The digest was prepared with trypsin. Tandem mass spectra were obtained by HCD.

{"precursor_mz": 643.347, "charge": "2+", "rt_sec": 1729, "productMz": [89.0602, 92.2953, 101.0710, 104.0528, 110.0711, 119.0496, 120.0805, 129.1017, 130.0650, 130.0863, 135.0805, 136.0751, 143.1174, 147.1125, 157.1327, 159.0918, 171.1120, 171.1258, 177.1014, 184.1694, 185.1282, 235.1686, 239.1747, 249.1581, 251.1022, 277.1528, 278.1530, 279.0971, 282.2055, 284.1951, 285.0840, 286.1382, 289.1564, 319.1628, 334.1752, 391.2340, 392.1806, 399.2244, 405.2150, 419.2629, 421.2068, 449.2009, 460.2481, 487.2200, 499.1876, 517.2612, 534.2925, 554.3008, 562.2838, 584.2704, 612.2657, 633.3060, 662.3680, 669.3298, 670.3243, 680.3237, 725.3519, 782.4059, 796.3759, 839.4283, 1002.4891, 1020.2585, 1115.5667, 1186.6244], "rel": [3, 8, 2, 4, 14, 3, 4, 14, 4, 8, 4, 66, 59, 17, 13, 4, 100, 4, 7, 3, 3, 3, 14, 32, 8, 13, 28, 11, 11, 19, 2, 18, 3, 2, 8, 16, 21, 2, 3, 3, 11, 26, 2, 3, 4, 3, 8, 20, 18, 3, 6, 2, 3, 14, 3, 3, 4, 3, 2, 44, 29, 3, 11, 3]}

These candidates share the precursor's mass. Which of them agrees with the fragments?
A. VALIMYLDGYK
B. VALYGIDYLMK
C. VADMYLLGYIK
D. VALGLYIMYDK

Best fit: B
The matched b and y ions number 6 for A, 12 for B, 5 for C and 7 for D.

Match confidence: firm
Labelled peaks: immonium M (104.0528) | y1-H2O (129.1017) | y1-NH3 (130.0863) | immonium Y (136.0751) | a2 (143.1174) | y1 (147.1125) | int. AL-CO (157.1327) | b2 (171.1120) | int. AL (185.1282) | int. LY-CO (249.1581) | int. DY-CO (251.1022) | int. LY (277.1528) | y2 (278.1530) | int. DY (279.0971) | b3 (284.1951) | int. GID (286.1382) | int. LYG (334.1752) | y3 (391.2340) | int. IDY (392.1806) | int. YGID (449.2009) | y4 (554.3008) | y5 (669.3298) | y6 (782.4059) | y7 (839.4283) | y8 (1002.4891) | y9 (1115.5667) | y10 (1186.6244)